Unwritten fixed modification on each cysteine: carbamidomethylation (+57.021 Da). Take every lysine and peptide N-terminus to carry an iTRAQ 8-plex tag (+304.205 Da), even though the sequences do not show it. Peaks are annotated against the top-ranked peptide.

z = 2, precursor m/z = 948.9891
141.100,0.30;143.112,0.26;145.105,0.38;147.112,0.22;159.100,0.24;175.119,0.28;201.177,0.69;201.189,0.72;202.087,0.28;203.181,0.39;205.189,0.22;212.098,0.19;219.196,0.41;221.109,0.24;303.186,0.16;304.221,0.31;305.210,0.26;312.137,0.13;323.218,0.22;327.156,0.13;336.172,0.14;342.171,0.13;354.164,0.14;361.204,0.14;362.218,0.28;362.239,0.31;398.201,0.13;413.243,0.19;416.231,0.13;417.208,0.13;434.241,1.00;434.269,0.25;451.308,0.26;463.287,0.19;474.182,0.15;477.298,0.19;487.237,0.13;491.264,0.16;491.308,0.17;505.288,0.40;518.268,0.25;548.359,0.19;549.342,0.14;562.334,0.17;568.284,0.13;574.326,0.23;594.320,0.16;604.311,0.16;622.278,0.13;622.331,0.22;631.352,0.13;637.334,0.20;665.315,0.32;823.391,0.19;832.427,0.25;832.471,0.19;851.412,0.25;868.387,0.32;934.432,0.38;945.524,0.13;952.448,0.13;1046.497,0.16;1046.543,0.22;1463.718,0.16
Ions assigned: b2 505.288, b5-H2O 934.432, b3 665.315, y1 175.119, cleaved tag 305.210, y5 518.268, b4 851.412, y8 832.427, y10 1046.543, a3 637.334, a2 477.298, y13 1463.718, y6 631.352, b5 952.448, y9 945.524
Matches:
* EACWTISNITAGNR (0.99)
Explained intensity: 23% | Stretches of unproven order: S7-N8, T10-N13

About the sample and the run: The biological material was derived from Rattus norvegicus. Recorded for this sample: strain: Sprague-Dawley; material: whole brain tissue; time: 24 h after surgery; mixed groups: cecal ligation and puncture sepsis and sham surgery. Proteolytic enzyme: trypsin. Source instrument: TripleTOF 5600.